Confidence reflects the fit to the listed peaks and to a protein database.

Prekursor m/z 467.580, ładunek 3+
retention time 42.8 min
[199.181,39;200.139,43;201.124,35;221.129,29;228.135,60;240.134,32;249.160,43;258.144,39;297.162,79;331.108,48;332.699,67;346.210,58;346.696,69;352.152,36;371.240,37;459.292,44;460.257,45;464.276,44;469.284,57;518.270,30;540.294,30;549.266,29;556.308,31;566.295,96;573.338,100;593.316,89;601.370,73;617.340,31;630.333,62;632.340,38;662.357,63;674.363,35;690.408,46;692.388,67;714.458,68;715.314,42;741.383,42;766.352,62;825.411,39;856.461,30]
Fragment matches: 346.210 = y3, 459.292 = y4, 573.338 = y5, 715.314 = b5, 258.144 = y2-NH3, 556.308 = y5-NH3
Candidate: YKFM(+15.99)ELNLAQK
Est. probability: 90%
Alternatives: -
Mods: oxidation on M4
Calculated mass: 1399.7170 Da
Share of listed intensity explained: 16%
Backbone bonds with an ion: 4 of 10
Protein match: Prefoldin subunit 3 (VBP1, P61758)
Location: 60-70
Species: Homo sapiens
Measured neutral mass: 1399.718 Da

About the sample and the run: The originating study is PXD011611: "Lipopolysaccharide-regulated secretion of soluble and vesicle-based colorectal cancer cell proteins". Taxonomy: Homo sapiens. Sample details: health: colorectal cancer. The peptides come from proteins digested with trypsin. MS/MS on Q Exactive, fragmentation by HCD.